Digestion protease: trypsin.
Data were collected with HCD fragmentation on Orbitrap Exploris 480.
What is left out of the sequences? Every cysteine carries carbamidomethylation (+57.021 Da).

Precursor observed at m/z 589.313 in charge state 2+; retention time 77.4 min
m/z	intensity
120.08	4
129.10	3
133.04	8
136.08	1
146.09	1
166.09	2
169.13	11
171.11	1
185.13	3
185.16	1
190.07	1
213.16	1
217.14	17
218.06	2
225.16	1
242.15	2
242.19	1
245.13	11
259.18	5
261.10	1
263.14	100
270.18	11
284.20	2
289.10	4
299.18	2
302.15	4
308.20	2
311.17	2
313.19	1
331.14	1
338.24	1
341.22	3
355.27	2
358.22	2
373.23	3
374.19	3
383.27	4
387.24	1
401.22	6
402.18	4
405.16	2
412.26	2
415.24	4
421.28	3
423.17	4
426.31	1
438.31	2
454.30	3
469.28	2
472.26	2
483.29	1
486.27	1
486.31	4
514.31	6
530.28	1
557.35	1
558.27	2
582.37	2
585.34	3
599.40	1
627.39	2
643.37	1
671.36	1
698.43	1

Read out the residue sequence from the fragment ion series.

The precursor has m/z 589.313 and charge 2+, which gives a neutral mass of 1176.611 Da.

y ladder from the C-terminus, baseline water + proton = 19.018:
y1 166.09: +147.07 = F
y2 263.14: +97.05 = P
y3 423.17: +160.03 = C(+57.02)
Delta (MH+ - last y): 754.45 = residues left unassigned

b series, reading in from the N-terminus, initial value a proton (1.007):
b2 245.13: +244.12 = a gap consistent with F + P, or L/I + M
b3 358.22: +113.09 = L/I
b4 415.24: +57.02 = G
b5 514.31: +99.07 = V
b6 627.39: +113.08 = L/I
b7 698.43: +71.04 = A

Joining the ladders at b 698.43 and y 423.17: 57.03 = G

The steps fix [gap 244.12]LGVLAGCPF, where a mass stands for residues that they leave open. L stands for leucine or isoleucine, which have the same mass.

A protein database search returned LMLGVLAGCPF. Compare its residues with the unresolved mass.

- LM: calculated 244.125, observed 244.12
Its calculated mass is 1176.604 Da, and the precursor gives 1176.611.

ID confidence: 0.90
Peak annotations:
| m/z | ion |
|---|---|
| 120.08 | F immonium |
| 133.04 | C(cam) immonium |
| 166.09 | y1 |
| 171.11 | internal LG |
| 185.13 | internal LA |
| 185.16 | internal VL-CO |
| 190.07 | internal GC-CO |
| 213.16 | internal VL |
| 217.14 | a2 |
| 218.06 | internal GC |
| 242.15 | internal LAG |
| 245.13 | b2 |
| 263.14 | y2 |
| 270.18 | internal LGV |
| 284.20 | internal VLA |
| 289.10 | internal AGC |
| 302.15 | internal MLG |
| 341.22 | internal GVLA |
| 358.22 | b3 |
| 383.27 | internal LGVL |
| 387.24 | a4 |
| 401.22 | internal MLGV |
| 402.18 | internal LAGC |
| 405.16 | y3-H2O |
| 415.24 | b4 |
| 423.17 | y3 |
| 486.31 | a5 |
| 514.31 | b5 |
| 627.39 | b6 |
| 698.43 | b7 |